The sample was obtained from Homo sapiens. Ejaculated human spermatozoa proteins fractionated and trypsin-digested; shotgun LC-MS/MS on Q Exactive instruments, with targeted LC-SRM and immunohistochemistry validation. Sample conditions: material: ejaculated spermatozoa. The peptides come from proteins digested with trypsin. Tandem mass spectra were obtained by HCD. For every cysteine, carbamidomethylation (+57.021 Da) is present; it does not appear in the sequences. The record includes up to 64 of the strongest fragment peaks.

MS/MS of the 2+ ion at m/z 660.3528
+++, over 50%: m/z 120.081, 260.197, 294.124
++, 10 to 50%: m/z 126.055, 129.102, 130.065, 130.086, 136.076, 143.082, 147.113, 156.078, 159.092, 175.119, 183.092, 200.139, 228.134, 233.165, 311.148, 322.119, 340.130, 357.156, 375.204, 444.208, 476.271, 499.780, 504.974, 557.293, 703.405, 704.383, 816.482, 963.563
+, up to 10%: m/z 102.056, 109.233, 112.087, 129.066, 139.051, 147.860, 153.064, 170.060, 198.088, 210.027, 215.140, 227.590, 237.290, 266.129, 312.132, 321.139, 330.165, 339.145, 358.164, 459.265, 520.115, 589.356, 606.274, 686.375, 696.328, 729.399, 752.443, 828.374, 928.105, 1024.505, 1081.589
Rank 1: [Acetyl]-QWFINITDIK
How sure: 99%
Lower-ranked matches: none close
Monoisotopic mass: 1318.6921 Da | Cleavages seen: 7 of 9 | Protein match: Isoleucine--tRNA ligase, mitochondrial (IARS2, Q9NSE4) | Protein positions: 480-489 | Neutral mass: 1318.691 Da
Peaks accounted for:
| m/z | ion |
|---|---|
| 120.081 | imm F |
| 260.197 | y2 |
| 129.102 | y1-H2O |
| 147.113 | y1 |
| 703.405 | y6 |
| 476.271 | y4 |
| 816.482 | y7 |
| 375.204 | internal-FIN |
| 444.208 | internal-NITD |
| 130.086 | y1-NH3 |
| 159.092 | imm W |
| 340.130 | b2-NH3 |
| 143.082 | a1 |
| 357.156 | b2 |
| 686.375 | y6-NH3 |
| 330.165 | internal-ITD |
| 339.145 | b2-H2O |
| 589.356 | y5 |